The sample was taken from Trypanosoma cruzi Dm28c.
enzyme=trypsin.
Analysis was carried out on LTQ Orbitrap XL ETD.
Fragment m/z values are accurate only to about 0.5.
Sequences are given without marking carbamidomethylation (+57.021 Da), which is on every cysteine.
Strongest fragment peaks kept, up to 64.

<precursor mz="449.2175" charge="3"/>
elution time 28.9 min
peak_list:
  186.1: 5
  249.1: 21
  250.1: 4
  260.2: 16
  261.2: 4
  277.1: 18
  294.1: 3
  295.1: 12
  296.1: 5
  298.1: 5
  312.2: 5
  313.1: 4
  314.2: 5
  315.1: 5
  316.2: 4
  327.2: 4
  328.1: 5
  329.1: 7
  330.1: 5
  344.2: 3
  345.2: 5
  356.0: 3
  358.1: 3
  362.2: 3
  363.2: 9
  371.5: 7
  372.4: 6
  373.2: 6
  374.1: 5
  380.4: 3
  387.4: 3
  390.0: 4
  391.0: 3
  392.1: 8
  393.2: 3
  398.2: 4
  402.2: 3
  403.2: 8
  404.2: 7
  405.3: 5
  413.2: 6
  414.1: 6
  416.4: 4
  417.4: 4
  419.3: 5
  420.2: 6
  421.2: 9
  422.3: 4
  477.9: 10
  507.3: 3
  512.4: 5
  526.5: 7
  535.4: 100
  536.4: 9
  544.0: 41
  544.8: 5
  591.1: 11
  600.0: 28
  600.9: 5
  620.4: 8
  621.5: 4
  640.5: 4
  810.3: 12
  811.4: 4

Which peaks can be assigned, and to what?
[(249.1, "a2"), (260.2, "y2"), (277.1, "b2"), (392.1, "b3"), (477.9, "y8++"), (512.4, "y4"), (535.4, "y9++"), (544.0, "b9++"), (600.0, "y10++"), (640.5, "y5")]

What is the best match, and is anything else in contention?
FEDSNIQHDIK
ID confidence: secure, 99%

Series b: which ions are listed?
b2, b3 and b9.

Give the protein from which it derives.
Heat shock 70 kDa protein, mitochondrial (MTP70, P20583), residues 101 to 111 (other genes whose proteins hold it: 7).

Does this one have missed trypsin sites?
None were missed.

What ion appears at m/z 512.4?
m/z 512.4 is due to y4, that is, the last 4 residues (HDIK), charge 1+.